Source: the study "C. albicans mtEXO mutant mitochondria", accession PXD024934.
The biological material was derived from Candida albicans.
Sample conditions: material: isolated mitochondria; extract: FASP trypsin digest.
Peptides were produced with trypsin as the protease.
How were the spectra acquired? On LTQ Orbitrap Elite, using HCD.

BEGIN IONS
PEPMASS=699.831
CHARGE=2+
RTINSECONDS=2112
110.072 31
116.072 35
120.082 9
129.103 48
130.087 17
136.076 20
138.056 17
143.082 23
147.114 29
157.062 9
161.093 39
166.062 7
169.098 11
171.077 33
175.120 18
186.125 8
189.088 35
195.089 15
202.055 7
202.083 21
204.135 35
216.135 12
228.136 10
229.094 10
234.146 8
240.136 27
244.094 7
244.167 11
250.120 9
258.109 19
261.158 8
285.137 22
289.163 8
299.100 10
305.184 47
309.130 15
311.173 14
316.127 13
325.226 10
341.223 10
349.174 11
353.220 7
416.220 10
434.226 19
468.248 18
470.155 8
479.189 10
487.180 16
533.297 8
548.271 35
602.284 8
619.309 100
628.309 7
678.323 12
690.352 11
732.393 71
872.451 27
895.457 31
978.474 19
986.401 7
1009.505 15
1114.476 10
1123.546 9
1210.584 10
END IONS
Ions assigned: y(1) +K = 147.114 | y(2) +G = 204.135 | y(3) +T = 305.184 | y(4) +E = 434.226 | y(5) +N = 548.271 | y(6) +A = 619.309 | y(7) +I = 732.393 | y(8) +Y = 895.457 | y(9) +N = 1009.505 | y(10) +N = 1123.546 | y(11) +S = 1210.584 | b(2) +ST = 189.088 | y(1)-H2O = 129.103 | y(1)-NH3 = 130.087 | y(2)-H2O = 186.125 | y(4)-H2O = 416.220 | y(6)-NH3 = 602.284 | b(2)-H2O = 171.077 | b(3)-H2O = 258.109 | b(5)-NH3 = 487.180 | a(2) = 161.093 | internal SN = 202.083 | internal NN = 229.094 | internal NE = 244.094 | internal SNN = 316.127 | internal SNNY = 479.189 | imm Y = 136.076
Ranking:
- STSNNYIANETGK: 99%
Mods: none | Formula: C57H91N17O24 | Theoretical neutral mass: 1397.6423 Da | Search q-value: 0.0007 | Precursor neutral mass: 1397.647 Da | Cleavage: one end was not made by the enzyme | Residues whose order the peaks leave open: S1-T2